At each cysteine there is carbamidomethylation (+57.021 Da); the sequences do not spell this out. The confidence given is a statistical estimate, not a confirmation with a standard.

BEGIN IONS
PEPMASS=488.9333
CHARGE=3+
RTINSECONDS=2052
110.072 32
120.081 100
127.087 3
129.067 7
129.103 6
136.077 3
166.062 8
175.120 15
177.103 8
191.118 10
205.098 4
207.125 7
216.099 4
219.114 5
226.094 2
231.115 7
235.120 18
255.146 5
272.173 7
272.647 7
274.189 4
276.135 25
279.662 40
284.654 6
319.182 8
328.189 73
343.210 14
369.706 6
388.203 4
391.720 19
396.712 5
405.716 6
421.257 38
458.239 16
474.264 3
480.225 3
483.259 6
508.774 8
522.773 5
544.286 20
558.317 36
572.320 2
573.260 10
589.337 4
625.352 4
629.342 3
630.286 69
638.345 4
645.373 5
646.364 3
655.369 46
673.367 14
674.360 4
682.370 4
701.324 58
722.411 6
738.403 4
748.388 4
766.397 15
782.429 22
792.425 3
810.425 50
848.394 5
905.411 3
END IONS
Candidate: TNLRSTHPHFVR (0.99)
Modifications: none; Elemental formula: C64H101N23O17; Intensity explained: 57%; Cleavages seen: 9 of 11; Measured neutral mass: 1463.778 Da
Peaks accounted for:
110.07	immonium H
120.08	immonium F
175.12	y1
207.13	internal HP-CO
216.10	b2
235.12	internal HP
274.19	y2
279.66	y4^2+
328.19	y5^2+
388.20	y6-NH3^2+
405.72	b7^2+
421.26	y3
483.26	precursor-NH3^3+
522.77	b9^2+
558.32	y4
572.32	b5
625.35	y10^2+
638.35	y5-NH3
645.37	a6
655.37	y5
673.37	b6
682.37	y11^2+
782.43	a7
792.43	y6
810.43	b7

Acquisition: Species listed for the study: Anolis carolinensis and Pogona vitticeps. The study tests whether genes linked to claws (hair keratin homologs and epidermal differentiation complex genes EDYM1 and EDCCs) are expressed as proteins in lizard claws. Claws or claw-bearing toes and skin of the green anole and bearded dragon were compared by shotgun proteomics. Sample details: material: back skin. The sample was digested using trypsin. Acquisition details: instrument Orbitrap Exploris 480, fragmentation HCD.